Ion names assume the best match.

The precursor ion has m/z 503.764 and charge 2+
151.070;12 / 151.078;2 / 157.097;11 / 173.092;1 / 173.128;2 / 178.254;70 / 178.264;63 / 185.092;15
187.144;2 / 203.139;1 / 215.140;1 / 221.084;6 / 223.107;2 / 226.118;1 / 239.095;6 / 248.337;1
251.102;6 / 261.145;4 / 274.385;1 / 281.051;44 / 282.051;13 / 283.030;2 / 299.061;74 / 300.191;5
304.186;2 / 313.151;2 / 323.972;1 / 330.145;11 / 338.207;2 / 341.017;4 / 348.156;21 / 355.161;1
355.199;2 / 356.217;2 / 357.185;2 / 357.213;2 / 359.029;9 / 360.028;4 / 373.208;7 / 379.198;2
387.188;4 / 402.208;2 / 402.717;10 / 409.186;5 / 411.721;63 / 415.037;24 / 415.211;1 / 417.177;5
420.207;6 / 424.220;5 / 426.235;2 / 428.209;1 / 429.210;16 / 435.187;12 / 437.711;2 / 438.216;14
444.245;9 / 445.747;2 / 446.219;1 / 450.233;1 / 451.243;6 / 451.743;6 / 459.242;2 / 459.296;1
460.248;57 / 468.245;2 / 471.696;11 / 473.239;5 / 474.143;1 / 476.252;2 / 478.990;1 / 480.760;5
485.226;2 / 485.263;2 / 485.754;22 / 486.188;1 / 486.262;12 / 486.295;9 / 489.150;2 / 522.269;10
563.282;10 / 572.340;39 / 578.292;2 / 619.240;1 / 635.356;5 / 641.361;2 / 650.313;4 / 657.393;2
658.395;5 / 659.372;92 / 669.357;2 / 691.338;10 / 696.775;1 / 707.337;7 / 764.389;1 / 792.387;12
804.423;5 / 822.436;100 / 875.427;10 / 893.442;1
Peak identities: 203.139 (y2+); 300.191 (y3+); 357.213 (y4+); 444.245 (y5+); 572.340 (y6+); 659.372 (y7+); 822.436 (y8+); 411.721 (y8++); 460.248 (y9++); 185.092 (b2+); 348.156 (b3+); 435.187 (b4+); 563.282 (b5+); 650.313 (b6+); 707.337 (b7+); 875.427 (b9+); 438.216 (b9++); 426.235 (y5-H2O+); 641.361 (y7-H2O+); 804.423 (y8-H2O+); 402.717 (y8-H2O++); 451.243 (y9-H2O++); 330.145 (b3-H2O+); 417.177 (b4-H2O+); 429.210 (b9-H2O++); 157.097 (a2+); 223.107 (YS-CO internal); 226.118 (GPA internal); 251.102 (YS internal); 313.151 (SGPA internal); 379.198 (YSK internal); 476.252 (PYSK internal); 451.743 (y9-H2O++ isotope)
Interpretation: SPYSKSGPAL
Conf.: almost certain
Formula: C45H71N11O15
Share of listed intensity explained: 51%
Bond coverage: 9 of 9
From protein: Catenin delta-2 (CTNND2, Q9UQB3)
Position in protein: 514-523
Protein's organism: Homo sapiens
Observed mass: 1005.513 Da
Residues the ladder does not order: none

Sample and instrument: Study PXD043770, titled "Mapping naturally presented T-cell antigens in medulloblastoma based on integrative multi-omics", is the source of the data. The sample was taken from Homo sapiens. Recorded for this sample: material: brain tumor tissue; clinical group: medulloblastoma; extract: HLA class I immunoprecipitation (W6/32). Measurement was carried out with no protease digestion. The instrument was Orbitrap Fusion Lumos, and the fragmentation method was CID.